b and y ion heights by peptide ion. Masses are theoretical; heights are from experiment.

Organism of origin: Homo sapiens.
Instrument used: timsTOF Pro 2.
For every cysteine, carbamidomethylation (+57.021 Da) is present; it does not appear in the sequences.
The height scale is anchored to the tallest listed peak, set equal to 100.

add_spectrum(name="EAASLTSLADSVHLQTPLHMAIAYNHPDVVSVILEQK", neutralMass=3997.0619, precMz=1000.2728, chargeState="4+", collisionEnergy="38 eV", ms2={472.240: (71, "b5"), 517.298: (70, "y4"), 573.288: (49, "b6"), 773.404: (93, "b8"), 959.468: (91, "b10"), 986.510: (100, "b19++"), 1052.031: (48, "b20++"), 1226.699: (35, "y11"), 1238.157: (17, "y22++"), 1476.792: (65, "y26++")})

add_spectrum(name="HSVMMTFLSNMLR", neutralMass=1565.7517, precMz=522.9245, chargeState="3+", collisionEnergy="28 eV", ms2={225.098: (70, "b2"), 419.243: (60, "y3"), 455.207: (52, "b4"), 533.286: (33, "y4"), 586.248: (46, "b5"), 620.318: (100, "y5"), 622.303: (36, "y10++"), 687.295: (25, "b6"), 733.403: (23, "y6"), 834.364: (32, "b7"), 880.471: (11, "y7"), 947.448: (30, "b8"), 981.519: (5, "y8")})

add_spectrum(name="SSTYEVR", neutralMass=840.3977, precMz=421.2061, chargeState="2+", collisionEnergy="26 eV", ms2={274.187: (36, "y2"), 403.230: (100, "y3"), 566.293: (22, "y4"), 667.341: (86, "y5"), 754.373: (11, "y6")})

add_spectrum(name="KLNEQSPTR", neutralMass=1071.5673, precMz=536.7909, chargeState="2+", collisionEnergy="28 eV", ms2={356.229: (81, "b3"), 373.219: (92, "y3"), 485.272: (44, "b4"), 588.310: (94, "y5"), 613.330: (100, "b5"), 717.353: (59, "y6"), 797.415: (8, "b7"), 831.396: (70, "y7"), 944.480: (82, "y8")})

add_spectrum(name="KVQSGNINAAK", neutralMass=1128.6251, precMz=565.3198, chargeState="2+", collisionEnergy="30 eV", ms2={218.150: (79, "y2"), 289.187: (61, "y3"), 356.229: (62, "b3"), 403.230: (80, "y4"), 443.261: (91, "b4"), 516.314: (49, "y5"), 630.357: (37, "y6"), 687.378: (84, "y7"), 727.410: (71, "b7"), 774.410: (58, "y8"), 841.453: (100, "b8"), 902.469: (72, "y9"), 912.490: (93, "b9"), 983.527: (39, "b10"), 1001.537: (7, "y10")})